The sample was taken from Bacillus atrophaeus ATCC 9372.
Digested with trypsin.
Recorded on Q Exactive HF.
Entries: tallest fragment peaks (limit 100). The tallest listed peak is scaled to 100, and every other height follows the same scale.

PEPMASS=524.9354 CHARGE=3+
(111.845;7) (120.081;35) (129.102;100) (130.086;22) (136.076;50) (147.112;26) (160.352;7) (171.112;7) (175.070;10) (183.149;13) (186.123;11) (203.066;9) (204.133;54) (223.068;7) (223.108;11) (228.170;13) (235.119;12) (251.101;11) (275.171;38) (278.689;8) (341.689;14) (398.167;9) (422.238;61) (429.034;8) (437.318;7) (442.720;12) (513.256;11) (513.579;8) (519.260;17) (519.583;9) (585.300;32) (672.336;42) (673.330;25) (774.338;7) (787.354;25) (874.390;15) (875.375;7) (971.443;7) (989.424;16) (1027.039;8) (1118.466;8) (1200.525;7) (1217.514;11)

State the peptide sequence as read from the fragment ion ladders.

The precursor appears at m/z 524.9354 with charge 3+; its neutral mass is 1571.784 Da.

y series, reading in from the C-terminus, initial value water plus a proton (19.018):
y1 147.112: +128.094 = K
y2 204.133: +57.021 = G
y3 275.171: +71.038 = A
y4 422.238: +147.067 = F
y5 585.300: +163.062 = Y
y6 672.336: +87.036 = S
y7 787.354: +115.018 = D
y8 874.390: +87.036 = S
y9 989.424: +115.034 = D
y10 1118.466: +129.042 = E
Taking the last y ion from MH+ leaves 454.33 = residues left unassigned

Together the steps give [454.33]EDSDSYFAGK, with each open stretch written as its mass.

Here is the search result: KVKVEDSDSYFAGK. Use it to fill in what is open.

The gap of 454.33 is KVKV, calculated 454.327.
The peptide's calculated mass is 1571.783 Da.

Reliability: almost certain
Peaks accounted for:
120.081  immonium F
129.102  y1-H2O
130.086  y1-NH3
136.076  immonium Y
147.112  y1
175.070  int. DS-CO
186.123  y2-H2O
203.066  int. DS
204.133  y2
223.108  int. SY-CO
228.170  b2
251.101  int. SY
275.171  y3
341.689  b6-NH3++
398.167  int. SYF
422.238  y4
437.318  b4-H2O
442.720  b8-NH3++
519.260  precursor-NH3+++
585.300  y5
672.336  y6
787.354  y7
874.390  y8
989.424  y9
1118.466  y10
1217.514  y11